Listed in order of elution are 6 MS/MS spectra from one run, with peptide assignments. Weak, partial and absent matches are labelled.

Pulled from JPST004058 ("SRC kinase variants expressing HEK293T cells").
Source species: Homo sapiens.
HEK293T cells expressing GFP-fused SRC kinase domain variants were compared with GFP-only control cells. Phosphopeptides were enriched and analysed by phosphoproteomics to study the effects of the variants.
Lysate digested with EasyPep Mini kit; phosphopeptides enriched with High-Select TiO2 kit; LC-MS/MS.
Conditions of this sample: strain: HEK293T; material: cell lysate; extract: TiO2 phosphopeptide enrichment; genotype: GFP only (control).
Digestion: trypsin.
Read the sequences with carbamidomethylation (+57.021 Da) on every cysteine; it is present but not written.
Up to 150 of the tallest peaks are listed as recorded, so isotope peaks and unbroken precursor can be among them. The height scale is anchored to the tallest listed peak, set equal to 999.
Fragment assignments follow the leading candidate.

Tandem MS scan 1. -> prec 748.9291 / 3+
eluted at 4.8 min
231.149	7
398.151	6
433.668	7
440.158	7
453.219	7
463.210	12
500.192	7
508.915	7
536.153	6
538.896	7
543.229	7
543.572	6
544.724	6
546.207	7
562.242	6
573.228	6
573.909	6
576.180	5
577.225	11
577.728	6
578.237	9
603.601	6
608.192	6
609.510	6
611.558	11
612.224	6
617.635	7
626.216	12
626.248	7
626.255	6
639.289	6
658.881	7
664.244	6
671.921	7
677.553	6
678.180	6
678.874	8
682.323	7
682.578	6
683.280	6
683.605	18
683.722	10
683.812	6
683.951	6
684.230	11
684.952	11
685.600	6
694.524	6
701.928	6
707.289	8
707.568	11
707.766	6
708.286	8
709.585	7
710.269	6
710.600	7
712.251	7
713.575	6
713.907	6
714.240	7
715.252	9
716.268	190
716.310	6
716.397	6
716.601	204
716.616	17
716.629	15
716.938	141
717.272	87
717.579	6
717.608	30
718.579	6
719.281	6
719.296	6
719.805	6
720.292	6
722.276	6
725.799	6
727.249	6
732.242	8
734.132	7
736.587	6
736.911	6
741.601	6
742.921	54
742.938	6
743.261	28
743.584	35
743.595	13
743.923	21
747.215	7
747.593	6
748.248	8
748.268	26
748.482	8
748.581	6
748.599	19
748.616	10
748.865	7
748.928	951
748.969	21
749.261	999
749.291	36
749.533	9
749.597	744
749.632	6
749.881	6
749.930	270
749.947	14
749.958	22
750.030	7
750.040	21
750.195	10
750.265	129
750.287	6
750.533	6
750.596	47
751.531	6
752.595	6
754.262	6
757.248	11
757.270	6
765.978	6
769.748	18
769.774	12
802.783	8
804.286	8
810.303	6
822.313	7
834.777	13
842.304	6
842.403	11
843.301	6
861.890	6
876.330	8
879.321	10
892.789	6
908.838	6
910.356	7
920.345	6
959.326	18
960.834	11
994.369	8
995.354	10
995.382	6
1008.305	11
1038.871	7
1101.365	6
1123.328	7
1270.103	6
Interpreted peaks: 463.210: y3, 578.237: y4, 707.289: y5, 822.313: y6, 879.321: y7, 440.158: y7^2, 994.369: y8, 626.248: y10^2, 719.281: y12^2, 1123.328: b9, 626.216: b10^2, 683.722: b11^2, 712.251: b12^2, 769.748: b13^2, 804.286: y6-H2O, 710.269: y12-H2O^2, 876.330: y15-NH3^2, 959.326: y16-H2O^2, 577.225: b10-H3PO4^2, 716.268: precursor-H3PO4^3, 742.921: precursor-H2O^3, 748.928: precursor^3, 577.728: b10-H3PO4^2 isotope, 684.230: b11^2 isotope, 716.601: precursor-H3PO4^3 isotope, 716.938: precursor-H3PO4^3 2nd isotope, 717.272: precursor-H3PO4^3 3rd isotope, 743.261: precursor-H2O^3 isotope, 743.595: precursor-H2O^3 2nd isotope, 743.923: precursor-H2O^3 3rd isotope, 749.261: precursor^3 isotope, 749.597: precursor^3 2nd isotope, 749.930: precursor^3 3rd isotope
Interpretation: T(ph)KS(ph)DESGEEKN(deam)GDEDCQR (75%); else something unlisted (25%)

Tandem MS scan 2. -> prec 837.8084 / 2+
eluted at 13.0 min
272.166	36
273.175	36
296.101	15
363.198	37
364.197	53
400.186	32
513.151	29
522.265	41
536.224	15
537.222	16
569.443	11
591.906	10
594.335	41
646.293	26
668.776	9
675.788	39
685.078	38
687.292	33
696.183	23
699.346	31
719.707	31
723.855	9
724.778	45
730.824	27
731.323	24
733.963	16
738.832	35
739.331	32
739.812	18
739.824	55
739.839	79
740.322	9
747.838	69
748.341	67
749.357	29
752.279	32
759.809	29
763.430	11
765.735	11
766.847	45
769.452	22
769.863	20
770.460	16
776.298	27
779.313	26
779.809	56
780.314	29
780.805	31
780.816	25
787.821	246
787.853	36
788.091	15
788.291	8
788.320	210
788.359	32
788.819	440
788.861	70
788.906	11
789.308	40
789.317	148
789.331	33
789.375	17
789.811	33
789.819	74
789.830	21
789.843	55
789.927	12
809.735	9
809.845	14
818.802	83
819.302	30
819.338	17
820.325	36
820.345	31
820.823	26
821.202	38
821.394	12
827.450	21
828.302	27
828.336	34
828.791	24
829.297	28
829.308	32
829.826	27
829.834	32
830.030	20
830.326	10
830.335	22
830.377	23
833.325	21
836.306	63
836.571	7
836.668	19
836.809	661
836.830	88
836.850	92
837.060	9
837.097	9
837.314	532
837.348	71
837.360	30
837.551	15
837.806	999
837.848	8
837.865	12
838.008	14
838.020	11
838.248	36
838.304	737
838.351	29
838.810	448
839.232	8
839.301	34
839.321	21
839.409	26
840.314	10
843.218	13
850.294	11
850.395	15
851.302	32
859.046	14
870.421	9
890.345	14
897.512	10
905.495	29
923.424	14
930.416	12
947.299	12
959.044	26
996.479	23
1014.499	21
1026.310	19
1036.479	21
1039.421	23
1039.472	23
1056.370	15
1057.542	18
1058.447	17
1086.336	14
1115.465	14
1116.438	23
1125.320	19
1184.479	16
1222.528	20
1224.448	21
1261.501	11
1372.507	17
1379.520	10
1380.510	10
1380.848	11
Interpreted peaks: 522.265: y4, 776.298: y6, 833.325: y7, 890.345: y8, 1115.465: y11, 1379.520: y13, 296.101: b2, 1184.479: y12-H3PO4, 724.778: y14-H3PO4^2, 687.292: b7-H3PO4, 788.819: precursor-H3PO4^2, 828.791: precursor-H2O^2, 829.297: precursor-NH3^2, 837.806: precursor^2
Interpretation: KS(ph)PS(ph)PAGGGSS(ph)PYSR (45%); else KS(ph)PS(ph)PAGGGS(ph)SPYSR (10%); else KS(ph)PS(ph)PAGGGSSPY(ph)SR (5%); else something unlisted (40%)
The fragments leave the site open.

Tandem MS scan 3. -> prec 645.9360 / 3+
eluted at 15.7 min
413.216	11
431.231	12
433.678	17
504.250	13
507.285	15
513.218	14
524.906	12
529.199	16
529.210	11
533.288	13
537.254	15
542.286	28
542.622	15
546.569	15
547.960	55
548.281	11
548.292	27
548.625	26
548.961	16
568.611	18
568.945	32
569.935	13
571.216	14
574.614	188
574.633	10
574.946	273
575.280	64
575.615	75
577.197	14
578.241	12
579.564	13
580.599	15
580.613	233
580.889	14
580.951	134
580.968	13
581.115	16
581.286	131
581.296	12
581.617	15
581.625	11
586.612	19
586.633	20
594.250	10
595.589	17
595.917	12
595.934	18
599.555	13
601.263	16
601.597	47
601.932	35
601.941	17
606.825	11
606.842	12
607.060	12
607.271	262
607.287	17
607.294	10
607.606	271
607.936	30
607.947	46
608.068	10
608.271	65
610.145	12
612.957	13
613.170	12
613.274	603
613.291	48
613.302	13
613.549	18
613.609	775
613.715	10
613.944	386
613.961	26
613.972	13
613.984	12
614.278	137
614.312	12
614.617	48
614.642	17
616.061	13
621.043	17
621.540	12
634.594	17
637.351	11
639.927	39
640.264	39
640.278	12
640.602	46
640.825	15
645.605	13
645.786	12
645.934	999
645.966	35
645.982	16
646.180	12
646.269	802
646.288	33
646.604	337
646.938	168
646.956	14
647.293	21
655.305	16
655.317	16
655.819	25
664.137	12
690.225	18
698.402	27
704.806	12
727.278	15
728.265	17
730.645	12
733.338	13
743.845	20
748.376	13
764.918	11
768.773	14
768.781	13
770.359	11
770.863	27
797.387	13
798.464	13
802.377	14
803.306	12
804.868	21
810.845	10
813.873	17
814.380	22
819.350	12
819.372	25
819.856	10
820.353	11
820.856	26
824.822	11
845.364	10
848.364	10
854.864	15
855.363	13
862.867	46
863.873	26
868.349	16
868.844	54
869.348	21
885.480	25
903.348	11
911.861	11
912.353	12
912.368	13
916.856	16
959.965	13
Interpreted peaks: none
Interpretation: unassigned

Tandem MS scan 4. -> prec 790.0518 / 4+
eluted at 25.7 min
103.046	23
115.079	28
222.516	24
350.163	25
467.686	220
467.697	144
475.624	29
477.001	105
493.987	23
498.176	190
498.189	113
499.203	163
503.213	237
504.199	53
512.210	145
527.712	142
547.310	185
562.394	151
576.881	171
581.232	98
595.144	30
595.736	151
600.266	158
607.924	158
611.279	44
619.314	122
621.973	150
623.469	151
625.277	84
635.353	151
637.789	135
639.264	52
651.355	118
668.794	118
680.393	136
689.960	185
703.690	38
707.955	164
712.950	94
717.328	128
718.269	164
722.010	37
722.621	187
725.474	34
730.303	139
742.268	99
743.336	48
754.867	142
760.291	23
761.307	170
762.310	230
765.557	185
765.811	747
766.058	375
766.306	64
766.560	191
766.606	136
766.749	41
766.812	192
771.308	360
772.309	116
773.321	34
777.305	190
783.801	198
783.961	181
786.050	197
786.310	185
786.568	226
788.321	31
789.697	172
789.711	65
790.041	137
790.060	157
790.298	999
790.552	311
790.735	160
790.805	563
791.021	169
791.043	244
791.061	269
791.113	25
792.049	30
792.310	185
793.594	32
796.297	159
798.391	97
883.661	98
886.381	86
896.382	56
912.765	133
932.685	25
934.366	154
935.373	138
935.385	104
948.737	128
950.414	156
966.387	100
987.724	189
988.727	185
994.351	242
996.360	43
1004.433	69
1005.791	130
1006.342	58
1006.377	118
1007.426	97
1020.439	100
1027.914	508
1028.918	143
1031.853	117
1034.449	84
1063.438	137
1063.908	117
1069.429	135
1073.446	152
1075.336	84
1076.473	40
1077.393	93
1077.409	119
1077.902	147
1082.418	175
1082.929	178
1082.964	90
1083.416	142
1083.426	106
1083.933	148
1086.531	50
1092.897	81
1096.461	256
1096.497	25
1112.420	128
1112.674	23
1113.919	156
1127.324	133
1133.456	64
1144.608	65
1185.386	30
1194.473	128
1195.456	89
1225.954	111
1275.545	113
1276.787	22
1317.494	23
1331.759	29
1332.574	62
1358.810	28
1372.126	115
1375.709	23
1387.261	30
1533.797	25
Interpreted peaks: 730.303: y6, 994.351: y8, 595.736: y10^2, 576.881: y14^3, 718.269: y18^3, 1112.420: y19^2, 796.297: y20^3, 512.210: b5, 611.279: b6, 771.308: b7, 934.366: b8, 467.686: b8^2, 503.213: b9^2, 1082.418: b19^2, 896.382: y8-H3PO4, 996.360: y16-NH3^2, 1027.914: y18-H3PO4^2, 1063.438: y19-H3PO4^2, 935.385: b17-H3PO4^2, 765.557: precursor-H3PO4^4, 772.309: b7 isotope, 935.373: b8 isotope, 1082.929: b19^2 isotope, 1083.426: b19^2 2nd isotope, 1083.933: b19^2 3rd isotope
Interpretation: HSSAEVCYAGSLS(ph)PHHS(ph)PVPS(ph)PGHS(ph)PR (40%); else HSSAEVCYAGS(ph)LS(ph)PHHSPVPS(ph)PGHS(ph)PR (20%); else HSSAEVCYAGS(ph)LSPHHS(ph)PVPS(ph)PGHS(ph)PR (10%); else something unlisted (30%)
The fragments leave the site open.

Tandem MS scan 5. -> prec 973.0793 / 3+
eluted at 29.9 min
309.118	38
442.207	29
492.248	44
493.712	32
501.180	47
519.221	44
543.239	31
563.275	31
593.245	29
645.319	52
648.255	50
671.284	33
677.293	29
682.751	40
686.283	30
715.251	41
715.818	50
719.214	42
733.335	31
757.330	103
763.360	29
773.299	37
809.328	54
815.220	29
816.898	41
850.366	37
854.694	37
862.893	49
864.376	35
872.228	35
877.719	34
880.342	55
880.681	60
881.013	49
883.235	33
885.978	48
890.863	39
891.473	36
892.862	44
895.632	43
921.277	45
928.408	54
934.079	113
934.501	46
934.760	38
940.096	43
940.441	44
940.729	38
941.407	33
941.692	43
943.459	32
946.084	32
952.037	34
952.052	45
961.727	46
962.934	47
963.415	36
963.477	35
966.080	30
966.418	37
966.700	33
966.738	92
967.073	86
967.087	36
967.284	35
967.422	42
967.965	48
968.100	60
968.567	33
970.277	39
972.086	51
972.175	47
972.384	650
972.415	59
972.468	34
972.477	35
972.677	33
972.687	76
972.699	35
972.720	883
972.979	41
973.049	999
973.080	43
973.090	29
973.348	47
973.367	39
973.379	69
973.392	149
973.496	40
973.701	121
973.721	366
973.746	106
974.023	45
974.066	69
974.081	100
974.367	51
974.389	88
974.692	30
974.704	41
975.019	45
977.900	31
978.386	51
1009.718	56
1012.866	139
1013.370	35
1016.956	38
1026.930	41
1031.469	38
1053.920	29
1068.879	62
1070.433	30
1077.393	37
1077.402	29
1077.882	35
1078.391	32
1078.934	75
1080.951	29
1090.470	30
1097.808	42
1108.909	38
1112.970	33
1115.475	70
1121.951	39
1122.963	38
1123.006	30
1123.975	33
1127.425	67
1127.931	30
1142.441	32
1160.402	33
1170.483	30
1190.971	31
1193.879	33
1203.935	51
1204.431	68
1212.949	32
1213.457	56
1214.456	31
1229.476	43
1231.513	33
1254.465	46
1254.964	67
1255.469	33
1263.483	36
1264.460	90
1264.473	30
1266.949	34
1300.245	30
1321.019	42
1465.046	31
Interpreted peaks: none
Interpretation: unknown

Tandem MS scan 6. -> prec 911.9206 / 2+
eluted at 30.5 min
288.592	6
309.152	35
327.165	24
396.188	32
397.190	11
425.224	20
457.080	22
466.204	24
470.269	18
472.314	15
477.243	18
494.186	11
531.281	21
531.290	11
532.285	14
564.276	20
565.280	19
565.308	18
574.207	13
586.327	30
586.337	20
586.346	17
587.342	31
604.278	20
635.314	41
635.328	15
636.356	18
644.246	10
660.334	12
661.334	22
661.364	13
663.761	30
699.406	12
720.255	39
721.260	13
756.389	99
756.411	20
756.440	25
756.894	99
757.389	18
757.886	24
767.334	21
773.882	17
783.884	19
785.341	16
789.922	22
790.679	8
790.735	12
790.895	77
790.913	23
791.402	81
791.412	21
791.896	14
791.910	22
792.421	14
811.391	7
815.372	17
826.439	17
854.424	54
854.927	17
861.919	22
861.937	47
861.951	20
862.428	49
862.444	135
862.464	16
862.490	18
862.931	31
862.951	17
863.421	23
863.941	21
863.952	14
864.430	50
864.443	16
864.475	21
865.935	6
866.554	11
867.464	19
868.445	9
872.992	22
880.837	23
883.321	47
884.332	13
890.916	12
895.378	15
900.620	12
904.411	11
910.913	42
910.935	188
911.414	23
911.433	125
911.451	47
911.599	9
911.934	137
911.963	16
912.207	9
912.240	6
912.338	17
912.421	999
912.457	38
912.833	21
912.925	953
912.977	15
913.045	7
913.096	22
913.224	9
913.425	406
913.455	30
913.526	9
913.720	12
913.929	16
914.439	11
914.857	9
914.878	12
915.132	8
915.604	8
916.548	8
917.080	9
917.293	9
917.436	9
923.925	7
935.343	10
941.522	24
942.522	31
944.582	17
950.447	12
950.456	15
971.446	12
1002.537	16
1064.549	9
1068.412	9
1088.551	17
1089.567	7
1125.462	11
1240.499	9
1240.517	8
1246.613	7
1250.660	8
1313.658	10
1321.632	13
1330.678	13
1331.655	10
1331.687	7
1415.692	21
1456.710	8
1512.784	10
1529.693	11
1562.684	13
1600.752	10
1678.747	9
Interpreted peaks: 531.290: y4, 660.334: y5, 1088.551: y9, 1246.613: y11, 756.389: y14^2, 1678.747: y15, 935.343: b10, 790.895: y15-H3PO4^2, 309.152: b4-H3PO4, 477.243: b6-H3PO4, 564.276: b7-H3PO4, 644.246: b7-H2O, 635.314: b8-H3PO4, 950.456: b11-H3PO4, 861.937: precursor-H3PO4^2, 327.165: internal-PASA, 565.280: b7-H3PO4 isotope, 661.334: y5 isotope, 756.894: y14^2 isotope, 757.389: y14^2 2nd isotope, 757.886: y14^2 3rd isotope, 791.402: y15-H3PO4^2 isotope, 791.910: y15-H3PO4^2 2nd isotope, 862.444: precursor-H3PO4^2 isotope
Interpretation: AAS(ph)PPASASDLIEQQQK as its M+2 isotope (85%); else something unlisted (15%)